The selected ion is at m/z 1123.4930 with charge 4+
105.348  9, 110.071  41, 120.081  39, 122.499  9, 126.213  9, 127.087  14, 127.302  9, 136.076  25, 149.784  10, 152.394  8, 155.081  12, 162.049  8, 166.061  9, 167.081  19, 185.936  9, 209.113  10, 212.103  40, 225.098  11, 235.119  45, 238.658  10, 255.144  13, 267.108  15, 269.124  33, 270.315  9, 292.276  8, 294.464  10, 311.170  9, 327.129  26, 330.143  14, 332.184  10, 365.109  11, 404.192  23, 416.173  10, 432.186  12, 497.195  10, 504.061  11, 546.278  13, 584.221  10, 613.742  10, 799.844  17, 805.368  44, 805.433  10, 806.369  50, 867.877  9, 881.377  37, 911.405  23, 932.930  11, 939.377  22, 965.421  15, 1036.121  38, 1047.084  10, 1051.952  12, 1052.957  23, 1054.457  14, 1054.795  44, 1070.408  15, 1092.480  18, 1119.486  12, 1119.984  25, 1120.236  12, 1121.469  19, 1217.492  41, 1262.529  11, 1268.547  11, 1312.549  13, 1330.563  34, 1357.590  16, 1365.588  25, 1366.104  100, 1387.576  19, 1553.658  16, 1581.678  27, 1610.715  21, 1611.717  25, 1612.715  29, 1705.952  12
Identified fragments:
1262.529	y10
805.368	y13++
1051.952	y17++
1365.588	y23++
1054.457	y27+++
939.377	b9
1070.408	b10
1217.492	b11
1330.563	b12
1387.576	b13
799.844	b15++
881.377	b16++
255.144	y2-NH3
1357.590	y11-H2O
1312.549	b12-H2O
1581.678	b15-NH3
269.124	internal GPN
327.129	internal PND
432.186	internal GPNY
110.071	imm. H
120.081	imm. F
136.076	imm. Y
1054.795	y27+++ M+1
Ranked matches:
1) EGGLEHSNDMFIGPNYPNDSTIYTNDPHLNC[+57.0215]QSNLC[+57.0215]NPR	fairly confident, 90%
Share of listed intensity explained: 39%
Cleavages seen: 10 of 38
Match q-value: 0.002
Protein match: Bm9345 (Bm9345, A0A0I9N898)
Taxon: Brugia malayi
Precursor neutral mass: 4489.943 Da
Residues whose order the peaks leave open: E1-D9, P14-N15, P17-I22, Y23-D26, P27-L29, N30-R39

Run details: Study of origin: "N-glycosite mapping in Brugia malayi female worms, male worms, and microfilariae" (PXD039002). Taxon: Brugia malayi. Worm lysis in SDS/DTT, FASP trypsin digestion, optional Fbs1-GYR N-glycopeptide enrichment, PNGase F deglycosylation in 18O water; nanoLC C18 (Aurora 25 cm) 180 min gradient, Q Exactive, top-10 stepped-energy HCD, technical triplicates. Conditions of this sample: material: whole worms; time: adult male; treatment: PNGase F deglycosylation in 18O water; extract: total tryptic peptides (no enrichment). The protease used was trypsin. The instrument used was Q Exactive.